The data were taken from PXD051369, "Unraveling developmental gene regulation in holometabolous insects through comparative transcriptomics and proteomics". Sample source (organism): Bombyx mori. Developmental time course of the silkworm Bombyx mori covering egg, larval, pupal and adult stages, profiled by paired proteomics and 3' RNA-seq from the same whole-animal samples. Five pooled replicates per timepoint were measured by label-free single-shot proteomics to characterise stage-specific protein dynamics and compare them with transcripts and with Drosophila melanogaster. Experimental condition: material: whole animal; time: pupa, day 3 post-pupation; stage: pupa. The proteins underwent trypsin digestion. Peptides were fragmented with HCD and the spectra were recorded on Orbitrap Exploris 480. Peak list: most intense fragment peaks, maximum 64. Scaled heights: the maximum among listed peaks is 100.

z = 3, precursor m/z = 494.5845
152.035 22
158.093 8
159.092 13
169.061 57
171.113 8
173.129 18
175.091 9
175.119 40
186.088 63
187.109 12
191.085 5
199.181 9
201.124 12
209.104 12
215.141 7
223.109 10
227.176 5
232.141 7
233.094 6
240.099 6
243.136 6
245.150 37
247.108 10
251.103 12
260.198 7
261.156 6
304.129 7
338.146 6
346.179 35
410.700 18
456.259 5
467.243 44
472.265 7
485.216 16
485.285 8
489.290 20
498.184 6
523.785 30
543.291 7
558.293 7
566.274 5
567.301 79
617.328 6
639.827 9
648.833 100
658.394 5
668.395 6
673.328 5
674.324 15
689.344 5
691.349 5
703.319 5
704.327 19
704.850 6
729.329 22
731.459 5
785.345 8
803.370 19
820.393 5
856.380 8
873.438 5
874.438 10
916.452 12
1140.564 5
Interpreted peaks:
* 648.833 = y11 2+
* 567.301 = y10 2+
* 186.088 = b2
* 169.061 = b2-NH3
* 467.243 = y8 2+
* 175.119 = y1
* 245.150 = y4 2+
* 346.179 = y6 2+
* 523.785 = y9 2+
* 489.290 = y4
* 803.370 = y7-NH3
* 410.700 = y7 2+
* 173.129 = internal SL-CO
* 674.324 = y6-NH3
* 916.452 = y8-NH3
* 201.124 = internal SL
* 251.103 = internal YS
* 223.109 = internal YS-CO
* 639.827 = y11-H2O 2+
* 199.181 = internal LL-CO
* 158.093 = a2
* 472.265 = y4-NH3
* 215.141 = internal LE-CO
* 558.293 = y10-H2O 2+
* 243.136 = internal LE
* 233.094 = internal YS-H2O
* 227.176 = internal LL
* 691.349 = y6
* 820.393 = y7
Suggested sequence: GQYSLLESDGTRR
P(correct): 99%
Mods: none | Chemical formula: C61H100N20O23 | Theoretical neutral mass: 1480.7270 Da | Explained intensity: 70% | Bonds covered: 8 of 12 | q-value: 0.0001 | Stretches of unproven order: G1-Q2, S8-D9, G10-R12